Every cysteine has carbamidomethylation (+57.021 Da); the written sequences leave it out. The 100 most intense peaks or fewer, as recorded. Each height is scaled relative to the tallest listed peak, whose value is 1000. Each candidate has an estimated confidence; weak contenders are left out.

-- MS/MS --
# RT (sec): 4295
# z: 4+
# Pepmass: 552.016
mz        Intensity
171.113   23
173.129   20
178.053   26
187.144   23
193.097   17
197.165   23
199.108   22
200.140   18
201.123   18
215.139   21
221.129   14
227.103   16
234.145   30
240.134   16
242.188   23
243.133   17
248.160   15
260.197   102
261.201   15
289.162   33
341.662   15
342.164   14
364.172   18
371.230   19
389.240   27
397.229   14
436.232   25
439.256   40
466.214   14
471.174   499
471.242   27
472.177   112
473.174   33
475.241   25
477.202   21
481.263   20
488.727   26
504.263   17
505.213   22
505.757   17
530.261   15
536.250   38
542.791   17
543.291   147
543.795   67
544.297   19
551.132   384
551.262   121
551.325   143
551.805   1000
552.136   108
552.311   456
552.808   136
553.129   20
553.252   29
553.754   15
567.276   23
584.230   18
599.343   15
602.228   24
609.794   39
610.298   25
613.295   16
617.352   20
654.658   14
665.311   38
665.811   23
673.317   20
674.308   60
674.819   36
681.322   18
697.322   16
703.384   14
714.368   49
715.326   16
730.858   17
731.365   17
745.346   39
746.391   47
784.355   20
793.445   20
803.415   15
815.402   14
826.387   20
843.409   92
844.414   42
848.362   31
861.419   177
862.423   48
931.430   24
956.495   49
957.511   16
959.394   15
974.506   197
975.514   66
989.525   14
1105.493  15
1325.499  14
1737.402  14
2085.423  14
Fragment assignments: 674.308 y10 2+, 745.346 b7, 609.794 y9 2+, 665.311 y10-H2O 2+, 289.162 y2, 848.362 y6, 488.727 y7 2+, 610.298 y9 2+ isotope, 475.241 y3, 665.811 y10-H2O 2+ isotope, 364.172 b7-H2O 2+, 730.858 y11 2+, 731.365 y11 2+ isotope, 613.295 b6-H2O, 530.261 b5, 1105.493 y8
First choice: KGESQTNIEIEKEEDWNR
Probability: 90%
Modified residues: none; Formula: C92H145N27O36; Bonds covered: 9 of 17; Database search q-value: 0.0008; Organism: Saccharomyces cerevisiae; Residues the ladder does not order: K1-Q5, T6-N7, E13-D15, N17-R18

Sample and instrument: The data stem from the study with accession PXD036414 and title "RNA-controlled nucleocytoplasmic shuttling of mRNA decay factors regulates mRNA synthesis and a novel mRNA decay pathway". The sample originates from Saccharomyces cerevisiae. Recorded for this sample: treatment: anti-FLAG pull-down (bait Xrn1-FLAG); extract: SDS-PAGE in-gel tryptic digest. The peptides come from proteins digested with trypsin. Instrument: Q Exactive; fragmentation: HCD.